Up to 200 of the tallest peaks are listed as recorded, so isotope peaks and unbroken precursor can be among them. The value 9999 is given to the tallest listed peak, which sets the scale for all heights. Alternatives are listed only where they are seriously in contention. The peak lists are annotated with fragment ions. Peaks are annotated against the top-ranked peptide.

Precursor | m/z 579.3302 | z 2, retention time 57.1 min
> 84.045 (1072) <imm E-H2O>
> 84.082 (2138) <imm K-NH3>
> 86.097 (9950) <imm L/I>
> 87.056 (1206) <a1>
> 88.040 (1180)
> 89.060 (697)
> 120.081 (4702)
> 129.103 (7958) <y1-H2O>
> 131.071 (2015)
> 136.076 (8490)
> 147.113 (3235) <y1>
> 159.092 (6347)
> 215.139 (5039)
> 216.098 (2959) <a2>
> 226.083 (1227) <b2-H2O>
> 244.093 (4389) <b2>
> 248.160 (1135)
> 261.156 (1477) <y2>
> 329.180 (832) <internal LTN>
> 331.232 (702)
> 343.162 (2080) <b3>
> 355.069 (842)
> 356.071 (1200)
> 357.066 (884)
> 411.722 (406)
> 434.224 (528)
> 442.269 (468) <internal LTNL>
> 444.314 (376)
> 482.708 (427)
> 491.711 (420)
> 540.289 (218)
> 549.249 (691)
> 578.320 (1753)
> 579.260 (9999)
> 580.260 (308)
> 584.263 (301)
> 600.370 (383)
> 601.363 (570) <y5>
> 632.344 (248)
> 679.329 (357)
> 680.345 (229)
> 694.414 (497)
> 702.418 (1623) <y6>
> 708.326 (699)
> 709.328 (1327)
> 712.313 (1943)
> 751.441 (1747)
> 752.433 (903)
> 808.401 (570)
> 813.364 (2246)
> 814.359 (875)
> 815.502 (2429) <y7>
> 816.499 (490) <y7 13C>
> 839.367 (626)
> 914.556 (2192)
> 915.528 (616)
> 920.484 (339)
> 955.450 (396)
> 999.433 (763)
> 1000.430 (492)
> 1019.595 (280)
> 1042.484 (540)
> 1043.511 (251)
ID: NEVLTNLLNK [0.99]
Mods: none; Chemical formula: C50H88N14O17; Bond coverage: 6 of 9; Protein: Bromodomain protein, putative (PF3D7_1475600, Q8IK82); Protein positions: 18-27; Protein's organism: Plasmodium falciparum; Order not shown by the fragments: N1-E2, N6-L8

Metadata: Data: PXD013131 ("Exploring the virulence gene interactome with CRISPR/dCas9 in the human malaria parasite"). Sample organism: Plasmodium falciparum 3D7. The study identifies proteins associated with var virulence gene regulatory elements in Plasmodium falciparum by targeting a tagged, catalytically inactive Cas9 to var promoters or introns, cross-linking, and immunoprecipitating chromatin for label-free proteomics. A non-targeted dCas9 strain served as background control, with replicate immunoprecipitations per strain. Sample details: strain: 3D7. Protease: trypsin. Fragment spectra were generated by HCD and measured on Q Exactive HF-X.